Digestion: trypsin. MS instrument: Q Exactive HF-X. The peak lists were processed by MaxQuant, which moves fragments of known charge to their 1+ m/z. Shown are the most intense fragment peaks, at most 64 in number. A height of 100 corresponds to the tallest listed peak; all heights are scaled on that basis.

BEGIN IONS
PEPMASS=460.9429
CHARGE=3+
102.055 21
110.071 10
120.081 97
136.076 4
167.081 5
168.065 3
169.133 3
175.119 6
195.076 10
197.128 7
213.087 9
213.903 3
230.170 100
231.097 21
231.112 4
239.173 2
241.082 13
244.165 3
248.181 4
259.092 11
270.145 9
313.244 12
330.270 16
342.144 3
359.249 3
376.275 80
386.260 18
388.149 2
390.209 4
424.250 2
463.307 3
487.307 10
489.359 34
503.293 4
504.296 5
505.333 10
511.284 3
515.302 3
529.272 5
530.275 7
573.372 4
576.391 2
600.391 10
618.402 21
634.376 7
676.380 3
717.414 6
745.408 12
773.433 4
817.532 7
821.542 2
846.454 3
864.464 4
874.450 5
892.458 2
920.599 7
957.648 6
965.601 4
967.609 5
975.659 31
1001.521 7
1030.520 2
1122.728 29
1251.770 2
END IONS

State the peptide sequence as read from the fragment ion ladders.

Since the precursor at m/z 460.9429 has charge 3+, its neutral mass is 1379.807 Da.

y series, C-terminal end first, starting from the mass of water plus a proton (19.018):
y1 376.275: +357.257 = K(+229.16)
y2 489.359: +113.084 = L/I
y3 618.402: +129.043 = E
y4 975.659: +357.257 = K(+229.16)
y5 1122.728: +147.069 = F
y6 1251.770: +129.042 = E
From: last y ion; to: whole peptide (MH+); difference: 129.04 = E

b ions: N-terminus first, starting mass one proton (1.007):
b2 259.092: +258.085 = perhaps E + E
b 892.458: +633.366 = unidentified residues
Delta mass, final b ion to full peptide (MH+ minus water): 470.35 = a gap that fits K(+229.16) + L/I (order open)

The peptide in the match is EEFK[TMT6plex]ELK[TMT6plex], at 1379.807 Da by calculation. Caveat: nothing in these steps tells L from I.

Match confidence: almost certain
What each peak is: 102.055: a1; 120.081: imm(F); 230.170: cleaved tag; 231.097: a2; 241.082: b2-H2O; 259.092: b2; 359.249: y1-NH3; 376.275: y1; 388.149: b3-H2O; 487.307: K[TMT6plex]E internal; 489.359: y2; 505.333: FK[TMT6plex] internal; 600.391: y3-H2O; 618.402: y3; 634.376: EFK[TMT6plex] internal; 745.408: b4-H2O; 864.464: a5; 874.450: b5-H2O; 892.458: b5; 957.648: y4-H2O; 975.659: y4; 1122.728: y5; 1251.770: y6